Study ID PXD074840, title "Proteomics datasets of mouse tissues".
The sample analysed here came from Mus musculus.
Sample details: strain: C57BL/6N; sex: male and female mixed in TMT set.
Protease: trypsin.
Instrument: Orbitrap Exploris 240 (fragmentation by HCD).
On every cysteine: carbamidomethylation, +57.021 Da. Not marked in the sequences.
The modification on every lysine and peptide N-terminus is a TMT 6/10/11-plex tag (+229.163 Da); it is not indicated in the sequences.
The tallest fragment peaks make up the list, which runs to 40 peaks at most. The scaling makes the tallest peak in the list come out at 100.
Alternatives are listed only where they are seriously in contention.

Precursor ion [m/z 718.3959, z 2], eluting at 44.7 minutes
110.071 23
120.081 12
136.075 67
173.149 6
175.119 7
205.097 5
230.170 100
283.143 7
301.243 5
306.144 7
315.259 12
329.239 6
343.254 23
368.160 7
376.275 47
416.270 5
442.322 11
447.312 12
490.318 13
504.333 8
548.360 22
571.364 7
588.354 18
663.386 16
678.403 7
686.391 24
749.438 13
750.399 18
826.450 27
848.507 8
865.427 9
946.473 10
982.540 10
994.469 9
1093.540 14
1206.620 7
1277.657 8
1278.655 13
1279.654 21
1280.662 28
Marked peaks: 376.275 = y1 +K, 490.318 = y2 +N, 750.399 = y4 +ME, 865.427 = y5 +D, 994.469 = y6 +E, 1093.540 = y7 +V, 343.254 = b1 +L, 442.322 = b2 +V, 571.364 = b3 +E, 686.391 = b4 +D, 946.473 = b6 +ME, 315.259 = a1, 230.170 = whole tag
Putative peptide: LVEDMENK
Estimated probability: 99%
PTMs: only the fixed ones; Error: -1.5 ppm; Backbone bonds with an ion: 6 of 7; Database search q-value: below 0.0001; Organism: Mus musculus; Measured neutral mass: 1434.777 Da